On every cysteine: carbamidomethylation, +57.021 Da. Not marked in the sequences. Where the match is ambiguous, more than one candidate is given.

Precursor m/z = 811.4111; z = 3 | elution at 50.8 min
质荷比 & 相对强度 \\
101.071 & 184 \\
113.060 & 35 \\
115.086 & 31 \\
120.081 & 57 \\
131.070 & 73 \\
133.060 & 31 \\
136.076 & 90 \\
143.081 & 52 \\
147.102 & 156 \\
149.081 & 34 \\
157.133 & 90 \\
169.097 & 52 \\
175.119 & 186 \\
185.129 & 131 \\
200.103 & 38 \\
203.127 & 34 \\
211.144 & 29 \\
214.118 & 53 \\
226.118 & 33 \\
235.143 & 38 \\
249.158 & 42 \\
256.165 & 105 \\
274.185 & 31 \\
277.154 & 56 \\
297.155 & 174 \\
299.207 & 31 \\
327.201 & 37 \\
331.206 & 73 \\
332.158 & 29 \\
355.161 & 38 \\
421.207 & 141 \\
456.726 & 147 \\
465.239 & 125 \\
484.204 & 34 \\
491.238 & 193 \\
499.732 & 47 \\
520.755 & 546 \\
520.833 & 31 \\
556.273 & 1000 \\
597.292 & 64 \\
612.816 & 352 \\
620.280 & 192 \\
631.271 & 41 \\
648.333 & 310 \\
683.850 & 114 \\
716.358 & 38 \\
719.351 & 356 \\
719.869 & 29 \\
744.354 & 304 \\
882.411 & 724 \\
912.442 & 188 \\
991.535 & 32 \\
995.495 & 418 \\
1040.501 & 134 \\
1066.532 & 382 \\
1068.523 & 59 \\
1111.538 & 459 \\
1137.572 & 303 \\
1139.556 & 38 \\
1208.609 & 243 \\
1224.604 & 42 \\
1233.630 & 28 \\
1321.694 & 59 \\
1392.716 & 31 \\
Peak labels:
| m/z | ion |
|---|---|
| 101.071 | Imm-Q |
| 115.086 | internal AA-CO |
| 120.081 | Imm-F |
| 136.076 | Imm-Y |
| 143.081 | internal AA |
| 157.133 | internal AL-CO |
| 169.097 | internal PA |
| 175.119 | y1 |
| 185.129 | internal AL |
| 200.103 | internal AQ |
| 211.144 | b2 |
| 214.118 | internal AAA |
| 226.118 | internal PQ |
| 249.158 | internal IY-CO |
| 256.165 | internal ALA |
| 274.185 | y2 |
| 277.154 | internal IY |
| 297.155 | internal PAQ |
| 327.201 | internal ALAA |
| 331.206 | y3 |
| 355.161 | internal PQE |
| 484.204 | internal PQEE |
| 491.238 | y4 |
| 620.280 | y5 |
| 631.271 | internal PQEEF |
| 716.358 | a6 |
| 719.351 | y6 |
| 744.354 | b6 |
| 882.411 | y7 |
| 912.442 | b8 |
| 995.495 | y8 |
| 1040.501 | b9 |
| 1066.532 | y9 |
| 1111.538 | b10 |
| 1137.572 | y10 |
| 1208.609 | y11 |
| 1321.694 | y12 |
| 1392.716 | y13 |
Sequence: IPQEEFPAQALAAAIYVECGVR
Confidence: 95%
Alternatives: none close
Monoisotopic mass: 2431.2206 Da | Precursor error: -3.7 ppm | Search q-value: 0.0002 | Cleavage: one end was not made by the enzyme | Order taken from the database: I1-P2, Q3-F6, P7-A8

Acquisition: The protease here was trypsin. The measurements used Q Exactive HF as the mass spectrometer and HCD for fragmentation.